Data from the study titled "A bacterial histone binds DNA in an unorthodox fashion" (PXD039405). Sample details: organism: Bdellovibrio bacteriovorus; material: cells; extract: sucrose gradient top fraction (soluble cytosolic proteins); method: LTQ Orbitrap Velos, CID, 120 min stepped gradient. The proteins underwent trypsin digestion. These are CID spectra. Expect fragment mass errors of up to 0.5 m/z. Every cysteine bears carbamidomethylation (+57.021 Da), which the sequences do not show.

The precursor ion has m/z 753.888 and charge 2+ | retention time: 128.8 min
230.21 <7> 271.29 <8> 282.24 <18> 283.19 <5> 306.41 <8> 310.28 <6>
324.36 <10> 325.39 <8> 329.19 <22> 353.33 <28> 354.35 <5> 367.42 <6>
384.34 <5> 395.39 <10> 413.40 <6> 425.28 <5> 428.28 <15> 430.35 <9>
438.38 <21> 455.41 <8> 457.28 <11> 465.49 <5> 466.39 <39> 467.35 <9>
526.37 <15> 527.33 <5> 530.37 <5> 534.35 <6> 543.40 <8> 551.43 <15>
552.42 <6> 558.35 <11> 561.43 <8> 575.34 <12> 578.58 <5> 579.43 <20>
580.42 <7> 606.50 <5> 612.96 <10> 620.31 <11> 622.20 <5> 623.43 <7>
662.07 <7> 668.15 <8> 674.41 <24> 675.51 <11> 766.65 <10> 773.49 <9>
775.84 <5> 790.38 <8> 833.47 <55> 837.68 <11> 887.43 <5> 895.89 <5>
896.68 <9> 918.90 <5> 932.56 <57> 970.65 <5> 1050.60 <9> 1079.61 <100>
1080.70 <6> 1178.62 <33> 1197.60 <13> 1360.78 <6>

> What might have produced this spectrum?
{"DNVVFVVNYFYK": "high"}

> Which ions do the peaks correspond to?
y2 at 310.28 | y3 at 457.28 | y4 at 620.31 | y6 at 833.47 | y7 at 932.56 | y8 at 1079.61 | y9 at 1178.62 | b2 at 230.21 | b3 at 329.19 | b4 at 428.28 | b5 at 575.34 | b6 at 674.41 | b7 at 773.49 | b8 at 887.43 | b9 at 1050.60 | b10 at 1197.60 | b11 at 1360.78 | b5-NH3 at 558.35 | b6 isotope at 675.51 | y8 isotope at 1080.70

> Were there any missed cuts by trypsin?
There are none.

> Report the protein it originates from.
6-hydroxymethylpterin diphosphokinase MptE-like domain-containing protein (Bd1677, Q6MMF6, Bdellovibrio bacteriovorus), residues 69 to 80.